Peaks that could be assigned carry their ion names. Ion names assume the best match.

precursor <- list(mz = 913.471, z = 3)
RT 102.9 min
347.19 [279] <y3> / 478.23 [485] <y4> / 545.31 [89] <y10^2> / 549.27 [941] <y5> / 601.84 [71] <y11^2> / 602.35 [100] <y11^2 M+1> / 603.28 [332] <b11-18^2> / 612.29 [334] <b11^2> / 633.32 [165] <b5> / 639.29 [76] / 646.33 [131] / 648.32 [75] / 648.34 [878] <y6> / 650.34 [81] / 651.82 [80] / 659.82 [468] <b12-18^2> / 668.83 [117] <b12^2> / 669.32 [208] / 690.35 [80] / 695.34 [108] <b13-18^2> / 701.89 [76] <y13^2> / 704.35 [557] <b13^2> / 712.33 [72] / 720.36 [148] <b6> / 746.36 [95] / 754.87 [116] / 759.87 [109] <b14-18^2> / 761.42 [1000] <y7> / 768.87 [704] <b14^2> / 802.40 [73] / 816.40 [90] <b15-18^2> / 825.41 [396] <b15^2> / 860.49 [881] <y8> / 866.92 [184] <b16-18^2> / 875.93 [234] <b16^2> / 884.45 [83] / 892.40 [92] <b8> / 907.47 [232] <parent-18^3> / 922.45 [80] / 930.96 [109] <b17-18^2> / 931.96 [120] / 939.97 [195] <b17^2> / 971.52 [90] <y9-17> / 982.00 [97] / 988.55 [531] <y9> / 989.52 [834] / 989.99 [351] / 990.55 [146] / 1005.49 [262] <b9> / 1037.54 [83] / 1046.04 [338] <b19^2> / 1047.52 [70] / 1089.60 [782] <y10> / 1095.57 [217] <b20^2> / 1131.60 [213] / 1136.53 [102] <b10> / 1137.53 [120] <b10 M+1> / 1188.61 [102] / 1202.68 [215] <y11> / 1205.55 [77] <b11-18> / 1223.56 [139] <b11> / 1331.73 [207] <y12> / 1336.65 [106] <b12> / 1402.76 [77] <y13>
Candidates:
1) LFDKESN(+0.98)GLMSLAELTQVLVAMAEK | 95%
Modified residues: deamidation on N7 | Theoretical neutral mass: 2737.3918 Da | Intensity explained: 79% | Bonds covered: 17 of 24 | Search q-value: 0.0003 | Measured neutral mass: 2737.391 Da

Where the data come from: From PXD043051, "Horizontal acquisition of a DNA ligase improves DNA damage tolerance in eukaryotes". The sample was sourced from Adineta vaga. Conditions of this sample: material: whole animal soluble protein extract. Peptides were produced with trypsin as the protease. The instrument in this experiment was timsTOF Pro.